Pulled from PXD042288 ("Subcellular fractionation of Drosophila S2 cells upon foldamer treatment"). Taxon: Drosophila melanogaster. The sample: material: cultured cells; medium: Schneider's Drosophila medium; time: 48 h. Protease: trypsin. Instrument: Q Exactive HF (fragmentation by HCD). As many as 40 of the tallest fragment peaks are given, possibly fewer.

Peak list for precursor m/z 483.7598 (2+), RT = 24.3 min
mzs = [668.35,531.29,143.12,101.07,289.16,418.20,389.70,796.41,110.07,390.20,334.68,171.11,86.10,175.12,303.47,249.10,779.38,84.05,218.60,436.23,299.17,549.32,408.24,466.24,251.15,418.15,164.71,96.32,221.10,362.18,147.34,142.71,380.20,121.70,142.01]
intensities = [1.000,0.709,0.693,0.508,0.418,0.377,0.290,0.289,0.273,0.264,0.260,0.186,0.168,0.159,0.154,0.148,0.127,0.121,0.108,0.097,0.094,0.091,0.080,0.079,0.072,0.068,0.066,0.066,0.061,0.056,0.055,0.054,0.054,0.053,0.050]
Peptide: GLQHLENR
Chance of being right: 99%
Other possibilities: none found
Modifications: none; Molecular formula: C40H67N15O13; Calculated mass: 965.5043 Da; Share of listed intensity explained: 87%; Measured neutral mass: 965.505 Da; Residues the ladder does not order: G1-L2
Peak assignments: 84.05 is imm(E-18); 86.10 is imm(L/I); 101.07 is imm(Q); 110.07 is imm(H); 143.12 is a2; 171.11 is b2; 175.12 is y1; 251.15 is int. HL; 289.16 is y2; 299.17 is b3; 334.68 is y5^2; 362.18 is int. HLE-18; 380.20 is int. HLE; 389.70 is y6-18^2; 390.20 is y6-17^2; 408.24 is a4; 418.20 is y3; 436.23 is b4; 531.29 is y4; 549.32 is b5; 668.35 is y5; 779.38 is y6-17; 796.41 is y6